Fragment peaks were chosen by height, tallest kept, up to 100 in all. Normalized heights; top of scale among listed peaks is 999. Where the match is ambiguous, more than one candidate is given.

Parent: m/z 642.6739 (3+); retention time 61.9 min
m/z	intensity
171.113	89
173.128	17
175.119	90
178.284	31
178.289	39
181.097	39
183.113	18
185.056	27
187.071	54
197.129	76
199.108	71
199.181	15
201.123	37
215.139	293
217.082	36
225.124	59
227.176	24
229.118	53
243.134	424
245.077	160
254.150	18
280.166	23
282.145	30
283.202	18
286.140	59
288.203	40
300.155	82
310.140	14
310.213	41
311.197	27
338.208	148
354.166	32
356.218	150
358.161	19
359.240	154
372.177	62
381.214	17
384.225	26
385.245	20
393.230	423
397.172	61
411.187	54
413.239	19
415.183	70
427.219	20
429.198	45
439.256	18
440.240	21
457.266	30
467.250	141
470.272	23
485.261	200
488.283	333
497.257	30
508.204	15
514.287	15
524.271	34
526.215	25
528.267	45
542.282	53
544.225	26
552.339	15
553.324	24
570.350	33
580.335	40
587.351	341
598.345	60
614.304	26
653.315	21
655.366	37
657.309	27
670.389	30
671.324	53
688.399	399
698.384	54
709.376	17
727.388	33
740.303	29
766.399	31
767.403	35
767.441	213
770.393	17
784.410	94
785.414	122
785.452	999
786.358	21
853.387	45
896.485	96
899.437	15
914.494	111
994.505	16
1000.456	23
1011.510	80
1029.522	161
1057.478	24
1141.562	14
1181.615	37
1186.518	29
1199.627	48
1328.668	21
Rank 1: ELLEIEGLDEPTVEALR (99%)
Calculated mass: 1924.9993 Da; Intensity explained: 83%; Bond coverage: 15 of 16; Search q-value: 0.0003; From protein: Transcription termination/antitermination protein NusA (nusA, P0AFF8); Taxon: Escherichia coli
Assignments: 175.119: y1, 288.203: y2, 359.240: y3, 488.283: y4, 587.351: y5, 688.399: y6, 785.452: y7, 393.230: y7^2, 914.494: y8, 1029.522: y9, 1199.627: y11, 1328.668: y12, 524.271: y14^3, 243.134: b2, 356.218: b3, 485.261: b4, 598.345: b5, 727.388: b6, 784.410: b7, 1141.562: b10, 470.272: y4-H2O, 670.389: y6-H2O, 767.441: y7-H2O, 384.225: y7-H2O^2, 896.485: y8-H2O, 1011.510: y9-H2O, 1181.615: y11-H2O, 225.124: b2-H2O, 338.208: b3-H2O, 467.250: b4-H2O, 580.335: b5-H2O, 709.376: b6-H2O, 766.399: b7-H2O, 994.505: b9-H2O, 215.139: a2, 457.266: a4, 570.350: a5, 171.113: internal-GL, 173.128: internal-TV-CO, 181.097: internal-PT-H2O, 183.113: internal-TV-H2O, 187.071: internal-EG, 199.108: internal-PT, 199.181: internal-LL-CO, 201.123: internal-TV, 217.082: internal-DE-CO, 227.176: internal-LL, 229.118: internal-LD, 245.077: internal-DE, 282.145: internal-IEG-H2O, 286.140: internal-GLD, 300.155: internal-IEG, 354.166: internal-EIE-H2O, 358.161: internal-LDE, 372.177: internal-EIE, 413.239: internal-IEGL, 415.183: internal-EGLD, 427.219: internal-EPTV, 429.198: internal-EIEG

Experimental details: This one is from Escherichia coli. Anti-FLAG pulldown with TEV elution; sulfo-SDA crosslinking (50-1000 µM) with UV stimulation at 365 nm; LysC/trypsin digestion; Superdex peptide SEC fractionation; nanoLC on 50 cm EASY-Spray C18; Orbitrap Fusion Lumos DDA with HCD; xiSEARCH. Protein digestion was performed with trypsin. What were the spectra measured on? Orbitrap Fusion Lumos.